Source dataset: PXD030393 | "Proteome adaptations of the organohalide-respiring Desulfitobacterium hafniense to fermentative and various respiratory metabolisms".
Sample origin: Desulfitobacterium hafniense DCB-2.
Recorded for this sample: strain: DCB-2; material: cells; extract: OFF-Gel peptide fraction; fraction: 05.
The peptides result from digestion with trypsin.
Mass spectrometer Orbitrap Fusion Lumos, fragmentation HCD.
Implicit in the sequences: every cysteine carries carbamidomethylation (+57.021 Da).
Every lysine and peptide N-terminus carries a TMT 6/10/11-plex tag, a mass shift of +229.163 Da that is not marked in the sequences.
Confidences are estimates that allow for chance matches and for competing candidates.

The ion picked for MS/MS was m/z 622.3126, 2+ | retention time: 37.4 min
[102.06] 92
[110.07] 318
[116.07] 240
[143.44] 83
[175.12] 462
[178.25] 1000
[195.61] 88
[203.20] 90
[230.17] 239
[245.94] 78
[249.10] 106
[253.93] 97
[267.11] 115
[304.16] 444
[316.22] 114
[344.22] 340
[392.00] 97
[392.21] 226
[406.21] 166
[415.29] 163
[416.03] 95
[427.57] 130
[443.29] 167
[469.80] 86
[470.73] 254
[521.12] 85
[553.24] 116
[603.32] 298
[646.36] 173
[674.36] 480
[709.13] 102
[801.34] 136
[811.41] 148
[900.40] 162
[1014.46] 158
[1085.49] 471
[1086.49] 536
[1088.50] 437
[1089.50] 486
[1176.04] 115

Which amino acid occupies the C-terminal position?
The residue is arginine (R).

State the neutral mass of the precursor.
1242.611 Da, found by subtracting 1.00728 from the m/z and multiplying the difference by 2.

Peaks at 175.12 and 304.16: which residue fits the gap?
Observed difference: 129.04. Matching residue: glutamate (E). Residue mass: 129.04.

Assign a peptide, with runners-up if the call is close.
NVCAHEER
Reliability: 99%
Other contenders: none

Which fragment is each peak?
ion	m/z
y1	175.12
y2	304.16
y6	801.34
y7	900.40
b1	344.22
b2	443.29
b3	603.32
b4	674.36
b5	811.41
b5 2+	406.21
b6 2+	470.73
y4-NH3	553.24
a1	316.22
a2	415.29
a4	646.36
HE-H2O internal	249.10
HE internal	267.11
Imm-E	102.06
Imm-H	110.07
intact tag	230.17